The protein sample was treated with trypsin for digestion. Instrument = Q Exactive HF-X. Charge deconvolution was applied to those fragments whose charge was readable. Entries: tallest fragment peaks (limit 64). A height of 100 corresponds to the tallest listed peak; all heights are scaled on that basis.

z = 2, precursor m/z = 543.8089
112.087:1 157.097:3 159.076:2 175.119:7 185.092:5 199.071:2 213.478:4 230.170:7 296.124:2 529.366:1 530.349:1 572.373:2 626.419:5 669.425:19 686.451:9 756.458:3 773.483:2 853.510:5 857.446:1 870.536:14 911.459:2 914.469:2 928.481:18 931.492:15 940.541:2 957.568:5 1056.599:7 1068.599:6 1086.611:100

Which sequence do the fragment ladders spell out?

Given a precursor m/z of 543.8089 and a charge of 2+, the neutral mass equals 1085.603 Da.

y ladder, starting at 19.018 for water plus a proton, read from the C-terminus:
y1 175.119: +156.101 = R
y 686.451: +511.332 = a gap (residues unknown)
y 773.483: +87.032 = S
y 870.536: +97.053 = P
y 957.568: +87.032 = S
Whole peptide (MH+) minus the last y ion: 129.04 = tentatively E

That gives [gap 129.04]SPS[gap 511.332]R; these steps do not settle the rest.

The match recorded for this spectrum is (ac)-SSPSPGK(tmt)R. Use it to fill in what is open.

(ac)-S weighs 129.043, for the gap of 129.04.
PGK(tmt) weighs 511.332, for the gap of 511.332.
Its calculated mass is 1085.603 Da, and the precursor gives 1085.603.

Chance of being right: 99%
Ions assigned:
112.087,imm. R-17
175.119,y1
199.071,b2-18
230.170,whole tag
296.124,b3-18
572.373,y3-17
669.425,y4-17
686.451,y4
756.458,y5-17
773.483,y5
853.510,y6-17
870.536,y6
940.541,y7-17
957.568,y7
1086.611,precursor